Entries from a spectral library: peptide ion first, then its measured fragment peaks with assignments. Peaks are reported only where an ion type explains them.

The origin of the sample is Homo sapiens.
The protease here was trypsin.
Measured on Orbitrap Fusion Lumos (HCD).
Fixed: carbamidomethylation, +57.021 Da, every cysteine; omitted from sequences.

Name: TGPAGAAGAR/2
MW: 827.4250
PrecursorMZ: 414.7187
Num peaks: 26
127.086 5 int. GP-CO
131.081 6 a(2)+
141.102 22 int. PA-CO
155.081 10 int. GP
158.092 2 y(1)-NH3+
159.076 8 b(2)+
169.097 17 int. PA
175.119 8 y(1)+
200.102 2 int. AGA
226.118 9 int. GPA
238.118 3 b(3)-H2O+
256.129 10 b(3)+
286.150 4 y(3)-NH3+
297.155 3 int. PAGA
303.177 8 y(3)+
335.684 34 y(8)++
357.188 2 y(4)-NH3+
364.195 3 y(9)++
368.192 2 int. PAGAA
374.214 21 y(4)+
445.251 15 y(5)+
485.244 3 y(6)-NH3+
502.272 100 y(6)+
573.309 92 y(7)+
670.362 22 y(8)+
727.384 5 y(9)+
Estimated confidence: confident

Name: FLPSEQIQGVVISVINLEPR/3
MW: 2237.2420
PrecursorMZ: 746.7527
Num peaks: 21
120.081 36 imm F
175.119 23 y(1)+
233.164 37 a(2)+
255.145 16 y(2)-NH3+
261.159 19 b(2)+
272.171 89 y(2)+
401.214 21 y(3)+
442.192 44 int. PSEQ
514.298 17 y(4)+
555.275 30 int. PSEQI
628.343 53 y(5)+
683.336 22 int. PSEQIQ
702.350 16 b(6)+
741.424 93 y(6)+
840.501 30 y(7)+
927.526 100 y(8)+
1000.510 22 b(9)+
1040.607 60 y(9)+
1099.580 25 b(10)+
1139.671 30 y(10)+
1198.647 21 b(11)+
Estimated confidence: confident

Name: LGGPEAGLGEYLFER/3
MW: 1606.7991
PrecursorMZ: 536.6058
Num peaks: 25
120.081 40 imm F
136.076 95 imm Y
143.118 12 a(2)+
155.081 10 int. GP
175.119 64 y(1)+
187.071 19 int. GE
212.103 10 int. GGP
226.118 11 y(3)++
227.103 19 int. PE
249.159 17 int. YL-CO
277.154 10 int. YL
284.123 11 int. GPE
298.139 16 int. PEA
304.161 16 y(2)+
355.159 11 int. GPEA
434.203 13 y(3)-NH3+
451.229 100 y(3)+
554.294 12 a(7)+
564.275 15 b(7)-H2O+
564.314 68 y(4)+
582.287 31 b(7)+
727.377 77 y(5)+
856.419 17 y(6)+
881.437 15 b(10)+
913.440 61 y(7)+
Estimated confidence: confident